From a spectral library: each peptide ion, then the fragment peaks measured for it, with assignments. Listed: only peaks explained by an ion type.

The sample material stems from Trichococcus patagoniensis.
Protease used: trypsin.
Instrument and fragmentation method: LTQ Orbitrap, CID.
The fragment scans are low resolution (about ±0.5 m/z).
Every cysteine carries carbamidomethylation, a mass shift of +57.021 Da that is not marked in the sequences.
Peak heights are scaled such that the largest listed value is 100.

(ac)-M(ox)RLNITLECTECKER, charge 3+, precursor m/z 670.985
    [491.76,73] = y7^2
    [573.32,45] = b4
    [592.23,43] = y4
    [686.16,51] = b5
    [721.40,42] = y5
    [769.29,51] = b6-H2O
    [787.27,75] = b6
    [822.25,53] = y6
    [900.34,65] = b7
    [901.41,24] = b7 13C
    [918.97,82] = b14^2
    [982.42,76] = y7
    [1029.30,100] = b8
    [1030.49,31] = b8 13C
    [1111.29,42] = y8
Confidence: 99%

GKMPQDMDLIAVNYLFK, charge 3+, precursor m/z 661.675
    [427.93,15] = y7^2
    [600.72,27] = b11^2
    [707.35,19] = b13^2
    [845.20,82] = b15^2
    [854.57,68] = y7
    [855.55,29] = y7 13C
    [903.39,20] = b8
    [918.88,100] = b16^2
    [967.55,46] = y8
    [1016.36,47] = b9
Confidence: 99%

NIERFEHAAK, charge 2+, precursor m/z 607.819
    [218.14,5] = y2
    [288.89,3] = y3
    [426.20,13] = y4
    [429.74,5] = y7^2
    [463.75,40] = b7^2
    [485.38,14] = y8-H2O^2 or a4
    [494.33,2] = y8^2
    [499.36,88] = b8^2
    [513.25,3] = b4
    [534.84,100] = b9^2
    [598.70,40] = precursor-H2O^2
    [761.32,2] = a6
    [789.25,32] = b6
    [790.16,6] = b6 13C
    [841.40,4] = y7-NH3
    [858.54,3] = y7
    [859.54,1] = y7 13C
    [926.24,25] = b7
    [980.49,3] = b8-NH3
    [987.40,6] = y8
    [997.34,36] = b8
    [998.36,12] = b8 13C
    [1040.38,2] = a9
    [1068.50,24] = b9
    [1069.39,5] = b9 13C
Confidence: 99%

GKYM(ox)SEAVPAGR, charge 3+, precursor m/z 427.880
    [186.10,10] = b2
    [200.60,27] = y4^2
    [303.04,10] = y3
    [332.04,3] = b3-NH3
    [400.36,100] = y4
    [441.49,87] = b8^2
    [499.36,2] = y5
    [712.20,6] = b6
    [783.20,7] = b7
    [864.35,3] = b8-H2O
    [882.27,25] = b8
Confidence: 99%

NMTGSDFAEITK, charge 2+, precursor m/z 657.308
    [217.93,5] = a2
    [245.93,16] = b2
    [248.14,2] = y2
    [329.06,3] = b3-H2O
    [347.10,5] = b3
    [361.17,4] = y3
    [490.15,4] = y4
    [534.67,4] = y10^2
    [561.06,3] = y5
    [600.08,3] = y11^2
    [606.16,3] = b6
    [648.26,64] = precursor-H2O^2
    [708.41,6] = y6
    [807.26,4] = b8-NH3
    [823.11,7] = y7
    [910.19,11] = y8
    [967.31,47] = y9
    [1048.15,3] = b10-H2O
    [1050.34,7] = y10-H2O
    [1066.20,8] = b10
    [1068.29,100] = y10
    [1167.19,5] = b11
Confidence: 99%